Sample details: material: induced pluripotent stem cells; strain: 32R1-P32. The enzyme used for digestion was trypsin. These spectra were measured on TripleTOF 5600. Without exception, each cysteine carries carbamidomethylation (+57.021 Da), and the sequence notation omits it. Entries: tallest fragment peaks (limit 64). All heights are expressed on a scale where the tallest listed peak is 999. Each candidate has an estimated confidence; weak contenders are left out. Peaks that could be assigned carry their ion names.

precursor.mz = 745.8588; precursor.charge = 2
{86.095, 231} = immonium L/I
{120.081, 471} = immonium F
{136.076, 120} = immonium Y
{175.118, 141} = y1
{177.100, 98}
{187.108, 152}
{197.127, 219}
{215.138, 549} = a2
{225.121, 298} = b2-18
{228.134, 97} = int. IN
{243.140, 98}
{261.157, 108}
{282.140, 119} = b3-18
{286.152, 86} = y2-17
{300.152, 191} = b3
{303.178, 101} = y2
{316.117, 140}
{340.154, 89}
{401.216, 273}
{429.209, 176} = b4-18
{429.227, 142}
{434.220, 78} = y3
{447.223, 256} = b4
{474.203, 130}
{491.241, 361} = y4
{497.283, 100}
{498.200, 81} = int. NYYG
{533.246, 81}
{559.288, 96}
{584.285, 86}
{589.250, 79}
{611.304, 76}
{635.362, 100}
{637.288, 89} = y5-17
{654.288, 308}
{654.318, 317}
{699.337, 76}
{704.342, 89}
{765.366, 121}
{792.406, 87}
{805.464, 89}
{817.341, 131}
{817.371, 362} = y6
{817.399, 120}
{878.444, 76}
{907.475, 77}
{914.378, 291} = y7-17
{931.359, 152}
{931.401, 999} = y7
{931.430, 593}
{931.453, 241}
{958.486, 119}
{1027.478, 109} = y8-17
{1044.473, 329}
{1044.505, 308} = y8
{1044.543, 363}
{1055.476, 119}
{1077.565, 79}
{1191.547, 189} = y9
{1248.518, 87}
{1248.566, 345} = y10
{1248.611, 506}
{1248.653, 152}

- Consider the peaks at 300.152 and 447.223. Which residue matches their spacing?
  The spacing of 147.071 matches phenylalanine (F), whose residue mass is 147.068.

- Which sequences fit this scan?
  EIGFINYYGMQR (99%)

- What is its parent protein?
  Pseudouridylate synthase 7 homolog (PUS7, Q96PZ0), residues 368 to 379.

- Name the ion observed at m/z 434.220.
  m/z 434.220 is assigned as y3, that is, the last 3 residues (MQR), charge 1+.

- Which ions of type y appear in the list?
  y1, y2, y3, y4, y6, y7, y8, y9 and y10.

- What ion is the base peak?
  At m/z 931.401: y7, corresponding to the last 7 residues (NYYGMQR), charge 1+.